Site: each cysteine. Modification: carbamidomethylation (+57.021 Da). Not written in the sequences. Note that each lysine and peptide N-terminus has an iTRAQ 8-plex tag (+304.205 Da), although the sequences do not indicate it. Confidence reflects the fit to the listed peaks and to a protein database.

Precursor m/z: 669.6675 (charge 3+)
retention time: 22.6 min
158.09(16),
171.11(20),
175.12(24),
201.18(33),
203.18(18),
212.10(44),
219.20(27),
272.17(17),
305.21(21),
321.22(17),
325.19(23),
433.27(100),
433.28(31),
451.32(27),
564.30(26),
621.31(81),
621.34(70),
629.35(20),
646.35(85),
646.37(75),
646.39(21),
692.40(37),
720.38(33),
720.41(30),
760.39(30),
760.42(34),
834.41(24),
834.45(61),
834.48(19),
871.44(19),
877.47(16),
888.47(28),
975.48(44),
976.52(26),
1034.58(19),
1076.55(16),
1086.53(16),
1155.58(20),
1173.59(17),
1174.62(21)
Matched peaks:
175.12: y1
646.37: y5
760.42: y6
888.47: y7
1076.55: y9
1173.59: y10
433.27: b1
621.34: b3
720.41: b4
834.45: b5
629.35: y5-NH3
871.44: y7-NH3
1155.58: y10-H2O
325.19: internal PNL
305.21: cleaved tag
Best match: QMGVNPTSQNPNLFR, secure, 99%
Elemental formula: C79[13C]7H139N26[15N]O26S
Calculated monoisotopic mass: 2006.0310 Da
Intensity explained: 43%
Bond coverage: 9 of 14
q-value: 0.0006
Order taken from the database: M2-G3, T7-S8, P11-F14

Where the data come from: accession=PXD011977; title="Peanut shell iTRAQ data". Organism of origin: Arachis hypogaea. Conditions of this sample: run type: fraction series; material: shell; extract: high-pH reversed-phase peptide fraction; itraq channels: mixed treatment conditions. Protein cleavage by trypsin. Instrument for these spectra: TripleTOF 5600.